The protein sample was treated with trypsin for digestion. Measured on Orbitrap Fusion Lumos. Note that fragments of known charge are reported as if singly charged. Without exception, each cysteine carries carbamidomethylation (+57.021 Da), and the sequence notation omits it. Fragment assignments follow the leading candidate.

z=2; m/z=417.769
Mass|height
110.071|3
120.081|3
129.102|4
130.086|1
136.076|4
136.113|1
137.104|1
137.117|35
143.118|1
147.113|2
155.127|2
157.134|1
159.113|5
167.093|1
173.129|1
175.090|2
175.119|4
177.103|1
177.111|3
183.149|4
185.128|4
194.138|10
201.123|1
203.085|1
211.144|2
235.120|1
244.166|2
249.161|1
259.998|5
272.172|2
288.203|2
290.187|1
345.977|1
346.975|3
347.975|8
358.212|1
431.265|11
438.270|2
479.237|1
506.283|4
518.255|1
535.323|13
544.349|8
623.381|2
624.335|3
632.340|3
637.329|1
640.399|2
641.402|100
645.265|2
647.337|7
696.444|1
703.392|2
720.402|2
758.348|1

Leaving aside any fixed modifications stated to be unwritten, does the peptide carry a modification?
Yes, it is modified: a heavy SILAC label on K2 and a heavy SILAC label on R7.

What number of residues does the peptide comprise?
A total of 7 residues.

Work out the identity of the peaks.
185.128  y1 +R(+10)
431.265  y3 +FV
544.349  y4 +L
641.402  y5 +P
194.138  b2 +GK(+8)
177.111  b2-17
183.149  int(PL-28)
211.144  int(PL)
358.212  int(PLF)
120.081  Imm-F

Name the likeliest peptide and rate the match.
  GK(+8)PLFVR(+10) (prob. 95%)

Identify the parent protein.
Putative cytochrome b-c1 complex subunit Rieske-like protein 1 (UQCRFS1P1, P0C7P4), residues 180 to 186 (not unique: other genes encoding it, 1).

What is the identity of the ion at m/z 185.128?
The ion y1 gives the peak at m/z 185.128; it corresponds to the last residue (R), charge 1+.

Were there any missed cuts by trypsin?
No missed cleavages.

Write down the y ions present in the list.
y1, y3, y4 and y5.